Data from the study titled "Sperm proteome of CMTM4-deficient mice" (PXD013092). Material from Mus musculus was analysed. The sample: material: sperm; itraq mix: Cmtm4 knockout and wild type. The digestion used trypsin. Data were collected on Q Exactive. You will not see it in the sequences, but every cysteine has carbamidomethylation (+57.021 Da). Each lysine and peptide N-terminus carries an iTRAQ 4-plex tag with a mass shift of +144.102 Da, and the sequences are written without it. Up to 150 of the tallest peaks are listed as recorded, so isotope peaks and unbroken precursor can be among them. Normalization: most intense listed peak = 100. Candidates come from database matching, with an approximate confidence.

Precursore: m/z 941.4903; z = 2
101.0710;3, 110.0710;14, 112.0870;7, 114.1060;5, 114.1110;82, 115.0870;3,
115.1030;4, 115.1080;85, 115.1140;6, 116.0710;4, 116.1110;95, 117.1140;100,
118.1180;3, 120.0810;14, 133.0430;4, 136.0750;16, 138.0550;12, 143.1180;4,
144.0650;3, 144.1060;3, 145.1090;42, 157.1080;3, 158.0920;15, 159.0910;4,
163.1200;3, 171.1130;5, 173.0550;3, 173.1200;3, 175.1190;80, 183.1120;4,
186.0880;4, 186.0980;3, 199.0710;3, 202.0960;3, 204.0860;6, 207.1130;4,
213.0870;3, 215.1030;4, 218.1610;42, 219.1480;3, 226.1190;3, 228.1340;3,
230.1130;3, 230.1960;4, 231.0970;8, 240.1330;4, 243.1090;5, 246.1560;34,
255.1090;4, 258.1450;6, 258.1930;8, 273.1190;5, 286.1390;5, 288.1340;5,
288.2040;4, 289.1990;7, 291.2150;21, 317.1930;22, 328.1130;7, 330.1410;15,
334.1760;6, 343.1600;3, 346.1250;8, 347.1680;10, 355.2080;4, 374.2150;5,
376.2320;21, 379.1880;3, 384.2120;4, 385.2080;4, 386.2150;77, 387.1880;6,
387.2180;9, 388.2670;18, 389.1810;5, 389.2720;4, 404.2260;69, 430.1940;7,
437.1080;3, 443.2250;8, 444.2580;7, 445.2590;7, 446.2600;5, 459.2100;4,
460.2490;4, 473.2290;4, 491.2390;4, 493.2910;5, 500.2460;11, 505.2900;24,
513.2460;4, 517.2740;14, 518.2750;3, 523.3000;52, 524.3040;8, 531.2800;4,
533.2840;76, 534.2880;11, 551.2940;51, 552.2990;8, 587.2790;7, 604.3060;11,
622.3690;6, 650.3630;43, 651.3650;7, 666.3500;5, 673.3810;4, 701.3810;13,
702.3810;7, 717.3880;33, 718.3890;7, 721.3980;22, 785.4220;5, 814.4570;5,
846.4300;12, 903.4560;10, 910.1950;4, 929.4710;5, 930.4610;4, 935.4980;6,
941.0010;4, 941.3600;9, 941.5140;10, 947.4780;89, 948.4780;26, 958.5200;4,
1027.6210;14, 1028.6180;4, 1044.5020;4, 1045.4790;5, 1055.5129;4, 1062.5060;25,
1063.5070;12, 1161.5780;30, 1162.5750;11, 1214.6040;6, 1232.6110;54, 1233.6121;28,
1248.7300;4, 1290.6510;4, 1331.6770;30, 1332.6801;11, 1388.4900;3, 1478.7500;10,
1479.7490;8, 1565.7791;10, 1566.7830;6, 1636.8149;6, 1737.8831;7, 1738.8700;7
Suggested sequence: TASFVAVDTELSGLGDR 99%
Error: +3.1 ppm
Matched intensity: 81%
Cleavages seen: 15 of 16
Precursor neutral mass: 1880.966 Da
Fragment assignments: 112.09 -> Imm-R-NH3 | 114.11 -> reporter ion | 114.11 -> reporter ion | 115.10 -> reporter ion | 115.11 -> reporter ion | 115.11 -> reporter ion | 116.11 -> reporter ion | 117.11 -> reporter ion | 118.12 -> reporter ion M+1 | 120.08 -> Imm-F | 143.12 -> VA-CO internal | 145.11 -> intact tag | 157.11 -> y1-H2O | 158.09 -> y1-NH3 | 171.11 -> VA internal | 173.06 -> GD internal | 175.12 -> y1 | 213.09 -> TE-H2O internal | 215.10 -> VD internal | 218.16 -> a1 | 228.13 -> GLG internal | 231.10 -> TE internal | 240.13 -> LSG-H2O internal | 246.16 -> b1 | 258.15 -> LSG internal | 273.12 -> y2-NH3 | 286.14 -> AVD internal | 289.20 -> a2 | 317.19 -> b2 | 328.11 -> DTE-H2O internal | 330.14 -> y3-NH3 | 334.18 -> SFV internal | 343.16 -> GLGD internal | 346.13 -> DTE internal | 347.17 -> y3 | 376.23 -> a3 | 385.21 -> VAVD internal | 386.22 -> b3-H2O | 387.19 -> AVDT internal | 387.22 -> b3-H2O M+1 | 404.23 -> b3 | 443.23 -> y4-NH3 | 459.21 -> DTEL internal | 460.25 -> y4 | 500.25 -> y5-NH3 | 517.27 -> y5 | 518.28 -> y5 M+1 | 523.30 -> a4 | 524.30 -> a4 M+1 | 533.28 -> b4-H2O | 534.29 -> b4-H2O M+1 | 551.29 -> b4 | 552.30 -> b4 M+1 | 587.28 -> y6-NH3 | 604.31 -> y6 | 622.37 -> a5 | 650.36 -> b5 | 651.37 -> b5 M+1 | 666.35 -> y13++ | 717.39 -> y7 | 718.39 -> y7 M+1 | 721.40 -> b6 | 846.43 -> y8 | 929.47 -> y9-H2O | 930.46 -> y9-NH3 | 935.50 -> b8 | 947.48 -> y9 | 948.48 -> y9 M+1 | 1044.50 -> y10-H2O | 1045.48 -> y10-NH3 | 1062.51 -> y10 | 1063.51 -> y10 M+1 | 1161.58 -> y11 | 1162.58 -> y11 M+1 | 1214.60 -> y12-H2O | 1232.61 -> y12 | 1233.61 -> y12 M+1 | 1331.68 -> y13 | 1332.68 -> y13 M+1 | 1478.75 -> y14 | 1479.75 -> y14 M+1 | 1565.78 -> y15 | 1566.78 -> y15 M+1 | 1636.81 -> y16